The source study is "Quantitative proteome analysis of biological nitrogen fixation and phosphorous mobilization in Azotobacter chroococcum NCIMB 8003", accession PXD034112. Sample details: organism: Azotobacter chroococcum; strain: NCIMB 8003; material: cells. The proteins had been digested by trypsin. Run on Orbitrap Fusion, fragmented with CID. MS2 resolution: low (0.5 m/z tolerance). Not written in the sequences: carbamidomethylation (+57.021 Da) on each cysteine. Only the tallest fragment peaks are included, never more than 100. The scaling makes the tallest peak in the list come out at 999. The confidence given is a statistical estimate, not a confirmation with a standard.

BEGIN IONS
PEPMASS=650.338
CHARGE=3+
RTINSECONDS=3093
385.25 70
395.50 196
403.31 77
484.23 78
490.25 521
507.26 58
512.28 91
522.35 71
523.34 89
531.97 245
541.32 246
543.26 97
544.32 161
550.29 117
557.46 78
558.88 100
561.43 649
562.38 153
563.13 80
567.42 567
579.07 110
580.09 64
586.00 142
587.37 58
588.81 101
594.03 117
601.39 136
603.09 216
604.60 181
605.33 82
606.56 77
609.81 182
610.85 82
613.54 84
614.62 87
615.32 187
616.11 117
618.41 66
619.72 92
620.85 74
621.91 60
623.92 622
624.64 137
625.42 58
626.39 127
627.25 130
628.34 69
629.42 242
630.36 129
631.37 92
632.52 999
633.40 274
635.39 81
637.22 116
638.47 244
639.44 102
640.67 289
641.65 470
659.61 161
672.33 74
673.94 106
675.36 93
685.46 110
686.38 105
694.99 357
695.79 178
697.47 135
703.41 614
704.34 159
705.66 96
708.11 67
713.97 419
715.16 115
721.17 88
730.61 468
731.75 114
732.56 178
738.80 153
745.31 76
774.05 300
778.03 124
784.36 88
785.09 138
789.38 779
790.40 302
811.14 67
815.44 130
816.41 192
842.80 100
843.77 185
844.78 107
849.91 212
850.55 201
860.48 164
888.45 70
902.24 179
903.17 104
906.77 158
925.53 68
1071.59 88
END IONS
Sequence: FGISREEQDALAAASQQK
Confidence: 99%
Close rivals: -
Molecular formula: C82H133N25O30
Monoisotopic mass: 1947.9650 Da
Bonds covered: 6 of 17
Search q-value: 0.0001
Precursor neutral mass: 1947.992 Da
Stretches of unproven order: F1-D9, Q16-K18
Peak assignments: y3 403.31, y4 490.25, y6 632.52, y7 703.41, b9(2+) 531.97, b10(2+) 567.42, b11(2+) 623.92, b12(2+) 659.61, b14(2+) 730.61, b15(2+) 774.05, y3-18 385.25, b6-18 672.33, b5-17 or y5-17 544.32, y5 or b5 561.43, y13(2+) or b13(2+) 694.99, y8 or y15(2+) 816.41, y6 isotope 633.40, y7 isotope 704.34